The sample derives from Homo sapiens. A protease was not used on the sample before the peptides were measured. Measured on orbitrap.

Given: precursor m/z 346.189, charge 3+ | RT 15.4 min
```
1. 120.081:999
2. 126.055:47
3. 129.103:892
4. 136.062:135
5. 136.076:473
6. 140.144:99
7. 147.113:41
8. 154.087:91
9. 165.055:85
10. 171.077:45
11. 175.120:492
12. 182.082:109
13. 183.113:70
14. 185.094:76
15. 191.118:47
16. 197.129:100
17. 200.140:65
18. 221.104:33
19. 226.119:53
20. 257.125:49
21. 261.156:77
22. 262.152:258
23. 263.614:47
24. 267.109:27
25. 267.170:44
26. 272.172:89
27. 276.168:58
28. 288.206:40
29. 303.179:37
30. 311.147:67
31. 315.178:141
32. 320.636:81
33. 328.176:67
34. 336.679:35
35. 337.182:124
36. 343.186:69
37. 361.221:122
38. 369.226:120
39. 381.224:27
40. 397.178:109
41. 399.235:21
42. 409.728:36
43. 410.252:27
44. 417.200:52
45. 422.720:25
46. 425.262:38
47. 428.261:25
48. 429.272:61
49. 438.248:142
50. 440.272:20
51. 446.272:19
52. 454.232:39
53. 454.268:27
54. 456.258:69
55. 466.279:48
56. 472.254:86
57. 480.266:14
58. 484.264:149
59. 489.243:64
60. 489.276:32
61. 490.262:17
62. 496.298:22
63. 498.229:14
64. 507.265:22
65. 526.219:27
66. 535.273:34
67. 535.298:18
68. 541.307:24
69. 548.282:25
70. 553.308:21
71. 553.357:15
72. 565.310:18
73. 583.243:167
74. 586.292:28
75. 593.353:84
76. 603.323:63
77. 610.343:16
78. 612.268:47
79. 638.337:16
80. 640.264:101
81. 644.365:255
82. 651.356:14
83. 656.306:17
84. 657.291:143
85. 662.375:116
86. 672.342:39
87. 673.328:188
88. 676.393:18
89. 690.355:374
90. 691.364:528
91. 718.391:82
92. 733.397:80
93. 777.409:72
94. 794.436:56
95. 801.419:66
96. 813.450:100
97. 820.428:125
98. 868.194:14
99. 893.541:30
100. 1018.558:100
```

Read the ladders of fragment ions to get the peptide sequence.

Converting the precursor at m/z 346.189 (3+) to neutral mass gives 1035.545 Da.

Beginning at water plus a proton (19.018), read the y ions from the C-terminus:
y1 175.120: +156.102 = R
y2 262.152: +87.032 = S
y3 361.221: +99.069 = V
y4 489.276: +128.055 = Q
y5 603.323: +114.047 = N
y6 690.355: +87.032 = S
From the final y ion to the full peptide (MH+): 346.20 = residues not identified by this step

Combined: [346.20]SNQVSR. These steps give only the mass of each gap.

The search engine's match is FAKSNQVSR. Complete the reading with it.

FAK weighs 346.200, for the gap of 346.20.
Whole peptide: calculated 1035.546 Da, measured 1035.545.

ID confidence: secure, 99%
Interpreted peaks: immonium F (120.081) | y1 (175.120) | y6 (690.355) | y2 (262.152) | y6-NH3 (673.328) | y3 (361.221) | y4-NH3 (472.254) | y7-NH3 (801.419) | y5 (603.323) | a2 (191.118) | y6-H2O (672.342) | y7^2 (409.728) | y6-H2O^2 (336.679) | y4 (489.276) | y5-NH3 (586.292) | b5 (548.282) | b8-H2O^2 (422.720)